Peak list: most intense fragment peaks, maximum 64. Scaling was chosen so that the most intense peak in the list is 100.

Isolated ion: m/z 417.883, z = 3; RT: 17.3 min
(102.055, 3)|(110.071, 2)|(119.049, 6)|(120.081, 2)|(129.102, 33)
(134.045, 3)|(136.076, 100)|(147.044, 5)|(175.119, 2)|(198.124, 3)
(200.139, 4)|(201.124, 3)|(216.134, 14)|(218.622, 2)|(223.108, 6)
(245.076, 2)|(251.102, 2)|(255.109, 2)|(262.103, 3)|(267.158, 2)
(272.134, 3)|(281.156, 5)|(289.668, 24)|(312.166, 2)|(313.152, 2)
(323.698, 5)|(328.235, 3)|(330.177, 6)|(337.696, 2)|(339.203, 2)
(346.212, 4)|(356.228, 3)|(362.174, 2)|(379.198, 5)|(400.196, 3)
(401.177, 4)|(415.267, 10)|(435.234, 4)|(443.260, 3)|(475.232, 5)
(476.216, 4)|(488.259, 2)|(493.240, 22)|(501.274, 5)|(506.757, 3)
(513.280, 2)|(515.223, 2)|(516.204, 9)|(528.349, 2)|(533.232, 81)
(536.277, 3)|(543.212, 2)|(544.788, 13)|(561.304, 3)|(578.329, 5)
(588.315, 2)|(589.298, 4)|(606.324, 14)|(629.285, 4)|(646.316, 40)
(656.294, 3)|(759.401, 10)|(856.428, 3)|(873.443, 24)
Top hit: YSKNILDRQD
Confidence: secure
Elemental formula: C53H86N16O19
Protein match: Zinc-alpha-2-glycoprotein (AZGP1, P25311)
Observed mass: 1250.627 Da
Fragment assignments:
  134.045 y1
  136.076 imm Y
  198.124 internal-SK-H2O
  216.134 internal-SK
  223.108 a2
  245.076 y2-NH3
  251.102 b2
  262.103 y2
  272.134 internal-DR
  312.166 internal-SKN-H2O
  330.177 internal-SKN
  356.228 internal-KNI
  362.174 b3-NH3
  379.198 b3
  400.196 y3-H2O
  401.177 y3-NH3
  443.260 internal-SKNI
  475.232 b4-H2O
  476.216 b4-NH3
  493.240 b4
  501.274 y8++
  513.280 internal-LDRQ
  515.223 y4-H2O
  516.204 y4-NH3
  533.232 y4
  536.277 y9-NH3++
  544.788 y9++
  578.329 a5
  588.315 b5-H2O
  589.298 b5-NH3
  606.324 b5
  629.285 y5-NH3
  646.316 y5
  759.401 y6
  873.443 y7

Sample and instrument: The sample was sourced from Homo sapiens. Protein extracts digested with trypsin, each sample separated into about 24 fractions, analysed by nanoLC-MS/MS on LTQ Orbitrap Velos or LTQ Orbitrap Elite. These are HCD spectra.